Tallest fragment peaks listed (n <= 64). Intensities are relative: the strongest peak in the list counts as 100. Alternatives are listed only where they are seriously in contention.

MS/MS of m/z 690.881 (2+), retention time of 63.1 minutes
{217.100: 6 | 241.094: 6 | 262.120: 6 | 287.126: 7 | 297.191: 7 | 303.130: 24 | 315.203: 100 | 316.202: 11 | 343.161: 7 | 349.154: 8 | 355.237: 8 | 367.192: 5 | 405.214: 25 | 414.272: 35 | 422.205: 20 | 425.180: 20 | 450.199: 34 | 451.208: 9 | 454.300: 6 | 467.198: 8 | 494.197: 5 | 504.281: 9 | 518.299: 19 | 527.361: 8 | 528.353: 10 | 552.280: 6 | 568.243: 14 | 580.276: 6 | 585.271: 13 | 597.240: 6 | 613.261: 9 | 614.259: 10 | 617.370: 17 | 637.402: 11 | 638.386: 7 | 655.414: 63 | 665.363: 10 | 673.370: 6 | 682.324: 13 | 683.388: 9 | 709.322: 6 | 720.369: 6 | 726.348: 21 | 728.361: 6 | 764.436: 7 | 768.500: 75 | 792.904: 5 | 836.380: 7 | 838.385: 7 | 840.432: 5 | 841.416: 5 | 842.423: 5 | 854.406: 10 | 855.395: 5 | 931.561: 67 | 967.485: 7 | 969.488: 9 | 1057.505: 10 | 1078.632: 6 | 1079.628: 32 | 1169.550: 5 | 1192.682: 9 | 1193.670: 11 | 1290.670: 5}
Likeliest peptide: TSNFYIQLVPAK
How sure: 99%
Formula: C65H101N15O18 | Calculated mass: 1379.7449 Da | Share of listed intensity explained: 66% | Cleavages seen: 8 of 11 | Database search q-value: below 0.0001 | Observed mass: 1379.747 Da | Order taken from the database: T1-S2, P10-K12
Peak labels:
{217.100: 6 none | 241.094: 6 none | 262.120: 6 int. NF | 287.126: 7 none | 297.191: 7 y3-H2O | 303.130: 24 b3 | 315.203: 100 y3 | 316.202: 11 none | 343.161: 7 none | 349.154: 8 int. SNF | 355.237: 8 int. IQL | 367.192: 5 none | 405.214: 25 int. YIQ | 414.272: 35 y4 | 422.205: 20 a4 | 425.180: 20 int. NFY | 450.199: 34 b4 | 451.208: 9 none | 454.300: 6 int. IQLV | 467.198: 8 none | 494.197: 5 none | 504.281: 9 none | 518.299: 19 int. YIQL | 527.361: 8 y5 | 528.353: 10 none | 552.280: 6 int. FYIQ | 568.243: 14 none | 580.276: 6 none | 585.271: 13 a5 | 597.240: 6 none | 613.261: 9 b5 | 614.259: 10 none | 617.370: 17 none | 637.402: 11 none | 638.386: 7 y6-NH3 | 655.414: 63 y6 | 665.363: 10 none | 673.370: 6 none | 682.324: 13 none | 683.388: 9 none | 709.322: 6 b6-NH3 | 720.369: 6 none | 726.348: 21 b6 | 728.361: 6 none | 764.436: 7 none | 768.500: 75 y7 | 792.904: 5 none | 836.380: 7 none | 838.385: 7 none | 840.432: 5 none | 841.416: 5 none | 842.423: 5 none | 854.406: 10 b7 | 855.395: 5 none | 931.561: 67 y8 | 967.485: 7 b8 | 969.488: 9 none | 1057.505: 10 none | 1078.632: 6 y9 | 1079.628: 32 none | 1169.550: 5 none | 1192.682: 9 y10 | 1193.670: 11 none | 1290.670: 5 none}

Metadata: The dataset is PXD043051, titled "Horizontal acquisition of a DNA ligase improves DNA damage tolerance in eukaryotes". The sample analysed here came from Adineta vaga. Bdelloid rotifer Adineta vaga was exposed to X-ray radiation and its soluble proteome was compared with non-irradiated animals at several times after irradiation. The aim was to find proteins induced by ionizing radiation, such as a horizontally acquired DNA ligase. Recorded for this sample: material: whole animal soluble protein extract. Proteins were proteolysed with trypsin. The spectra were recorded on timsTOF Pro.